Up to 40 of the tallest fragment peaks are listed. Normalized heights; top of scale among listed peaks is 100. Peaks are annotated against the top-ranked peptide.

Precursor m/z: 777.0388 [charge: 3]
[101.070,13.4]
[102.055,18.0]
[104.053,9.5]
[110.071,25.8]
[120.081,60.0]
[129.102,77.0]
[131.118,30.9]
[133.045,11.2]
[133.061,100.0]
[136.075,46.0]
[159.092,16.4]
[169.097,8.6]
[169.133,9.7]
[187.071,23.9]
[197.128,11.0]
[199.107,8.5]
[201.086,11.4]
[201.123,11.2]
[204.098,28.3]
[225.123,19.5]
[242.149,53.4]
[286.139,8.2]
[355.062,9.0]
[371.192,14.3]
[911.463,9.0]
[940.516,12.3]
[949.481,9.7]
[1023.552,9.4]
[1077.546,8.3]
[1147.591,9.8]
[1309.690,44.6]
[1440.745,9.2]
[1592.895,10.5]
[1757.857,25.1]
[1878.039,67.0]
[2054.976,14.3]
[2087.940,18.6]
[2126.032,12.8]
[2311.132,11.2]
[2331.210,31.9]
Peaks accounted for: 101.070 = imm Q, 102.055 = imm E, 120.081 = imm F, 133.061 = y1, 136.075 = imm Y, 159.092 = imm W, 187.071 = y2-NH3, 201.086 = internal-EA, 201.123 = internal-LS, 204.098 = y2, 225.123 = b2-NH3, 242.149 = b2, 371.192 = b3, 2054.976 = b17, 2087.940 = y18, 2126.032 = b18
Best hit: LQEAEEWYKSKFADLSEAAN, 0.90
Mods: none; Elemental formula: C104H153N25O36; Share of listed intensity explained: 50%; Cleavages seen: 5 of 19; Taxon: Mus musculus; Precursor neutral mass: 2328.095 Da; Order taken from the database: L1-Q2, A4-E17

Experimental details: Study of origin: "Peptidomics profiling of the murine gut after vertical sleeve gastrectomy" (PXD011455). Sample: Mus musculus. Experimental condition: extract: 80% acetonitrile supernatant, HLB solid phase extraction, reduced and alkylated peptides. Digestion: none; peptides measured without protease treatment. Acquisition was done on Q Exactive.